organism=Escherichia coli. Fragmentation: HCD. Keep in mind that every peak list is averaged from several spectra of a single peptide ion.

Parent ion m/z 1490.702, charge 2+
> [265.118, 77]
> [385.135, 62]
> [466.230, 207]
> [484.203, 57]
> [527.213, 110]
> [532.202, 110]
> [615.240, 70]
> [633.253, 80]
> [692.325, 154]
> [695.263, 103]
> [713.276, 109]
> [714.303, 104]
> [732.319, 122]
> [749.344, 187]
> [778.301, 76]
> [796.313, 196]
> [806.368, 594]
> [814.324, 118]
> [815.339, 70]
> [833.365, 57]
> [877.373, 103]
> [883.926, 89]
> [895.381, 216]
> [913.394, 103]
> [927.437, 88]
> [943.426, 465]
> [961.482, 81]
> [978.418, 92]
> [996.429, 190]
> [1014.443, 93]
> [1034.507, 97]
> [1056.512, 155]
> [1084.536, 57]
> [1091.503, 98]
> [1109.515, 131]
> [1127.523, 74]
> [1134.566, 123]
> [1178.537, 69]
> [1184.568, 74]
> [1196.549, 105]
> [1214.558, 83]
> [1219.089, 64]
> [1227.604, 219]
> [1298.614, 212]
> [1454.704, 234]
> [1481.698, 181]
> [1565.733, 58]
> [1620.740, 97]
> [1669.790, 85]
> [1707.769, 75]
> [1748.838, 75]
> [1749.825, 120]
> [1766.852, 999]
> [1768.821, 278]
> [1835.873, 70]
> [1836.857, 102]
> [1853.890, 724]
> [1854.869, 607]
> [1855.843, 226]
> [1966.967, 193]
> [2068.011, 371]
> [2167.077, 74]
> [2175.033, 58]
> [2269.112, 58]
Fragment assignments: 466.230 y4, 692.325 y6, 749.344 y7, 806.368 y8, 943.426 y9, 1056.512 y10, 1184.568 y11, 1298.614 y12, 1454.704 y14, 1669.790 y16, 1766.852 y17, 883.926 y17^2, 1853.890 y18, 927.437 y18^2, 1966.967 y19, 2068.011 y20, 1034.507 y20^2, 2167.077 y21, 1134.566 y22^2, 1227.604 y24^2, 265.118 b2, 527.213 b4, 713.276 b6, 814.324 b7, 913.394 b8, 1014.443 b9, 1127.523 b10, 1214.558 b11, 2175.033 b20, 732.319 y7-17, 1748.838 y17-18, 1749.825 y17-17, 1835.873 y18-18, 1836.857 y18-17, 1219.089 y24-17^2, 695.263 b6-18, 796.313 b7-18, 895.381 b8-18, 996.429 b9-18, 1109.515 b10-18, 1196.549 b11-18, 1481.698 prec-18^2, 815.339 b7 iso1, 1854.869 y18 iso1, 1855.843 y18 iso2
Peptide: YTFDGETVTLSPSQGVNQLHGGPEGFDK [very strong, 99%]
Modified residues: none | Theoretical neutral mass: 2979.3886 Da | Intensity explained: 84% | Protein: Aldose 1-epimerase (galM, P0A9C3) | Protein's organism: Escherichia coli